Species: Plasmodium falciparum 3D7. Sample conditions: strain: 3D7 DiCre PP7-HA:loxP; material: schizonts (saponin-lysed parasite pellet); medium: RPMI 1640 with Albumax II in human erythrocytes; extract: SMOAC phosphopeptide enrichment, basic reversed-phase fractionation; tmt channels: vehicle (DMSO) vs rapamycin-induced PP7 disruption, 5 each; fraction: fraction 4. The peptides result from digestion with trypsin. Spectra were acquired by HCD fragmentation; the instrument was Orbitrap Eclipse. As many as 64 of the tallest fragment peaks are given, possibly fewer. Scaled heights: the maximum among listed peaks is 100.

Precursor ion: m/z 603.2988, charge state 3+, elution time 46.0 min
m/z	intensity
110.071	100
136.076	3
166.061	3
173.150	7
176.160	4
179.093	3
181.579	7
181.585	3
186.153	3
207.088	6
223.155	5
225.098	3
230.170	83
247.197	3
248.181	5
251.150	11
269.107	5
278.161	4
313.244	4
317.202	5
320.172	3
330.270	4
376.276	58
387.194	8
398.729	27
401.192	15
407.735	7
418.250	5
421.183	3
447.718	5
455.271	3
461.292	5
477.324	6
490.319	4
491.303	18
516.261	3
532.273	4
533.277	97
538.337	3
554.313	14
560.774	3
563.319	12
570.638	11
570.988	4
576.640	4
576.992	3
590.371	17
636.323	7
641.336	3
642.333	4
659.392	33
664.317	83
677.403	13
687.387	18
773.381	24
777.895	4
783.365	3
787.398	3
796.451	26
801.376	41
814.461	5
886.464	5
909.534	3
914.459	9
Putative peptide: [TMT6plex]-STDMHIHS[Phospho]VDK[TMT6plex]
Match confidence: very strong, 99%
Elemental formula: C68[13C]8H125N18[15N]2O26PS | Calculated monoisotopic mass: 1806.8741 Da | Error: +0.2 ppm | Intensity explained: 78% | Bonds covered: 9 of 10 | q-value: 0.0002 | From protein: Protein phosphatase PPM11, putative (PF3D7_1208900, Q8I5V9) | Organism: Plasmodium falciparum | Observed mass: 1806.875 Da
Labelled peaks:
110.071	100	immonium H
136.076	3	n/a
166.061	3	n/a
173.150	7	n/a
176.160	4	n/a
179.093	3	n/a
181.579	7	n/a
181.585	3	n/a
186.153	3	n/a
207.088	6	n/a
223.155	5	HI-28 internal
225.098	3	n/a
230.170	83	tag ion
247.197	3	n/a
248.181	5	n/a
251.150	11	HI internal
269.107	5	MH internal
278.161	4	n/a
313.244	4	n/a
317.202	5	b1
320.172	3	n/a
330.270	4	n/a
376.276	58	y1
387.194	8	n/a
398.729	27	y5-98^2+
401.192	15	b5^2+
407.735	7	n/a
418.250	5	b2
421.183	3	n/a
447.718	5	y5^2+
455.271	3	y6-98^2+
461.292	5	n/a
477.324	6	n/a
490.319	4	n/a
491.303	18	y2
516.261	3	n/a
532.273	4	n/a
533.277	97	b3
538.337	3	n/a
554.313	14	n/a
560.774	3	b8-98^2+
563.319	12	n/a
570.638	11	precursor-98^3+
570.988	4	n/a
576.640	4	n/a
576.992	3	n/a
590.371	17	y3
636.323	7	a4
641.336	3	n/a
642.333	4	n/a
659.392	33	y4-98
664.317	83	b4
677.403	13	n/a
687.387	18	n/a
773.381	24	a5
777.895	4	n/a
783.365	3	b5-18
787.398	3	n/a
796.451	26	y5-98
801.376	41	b5
814.461	5	n/a
886.464	5	a6
909.534	3	y6-98
914.459	9	b6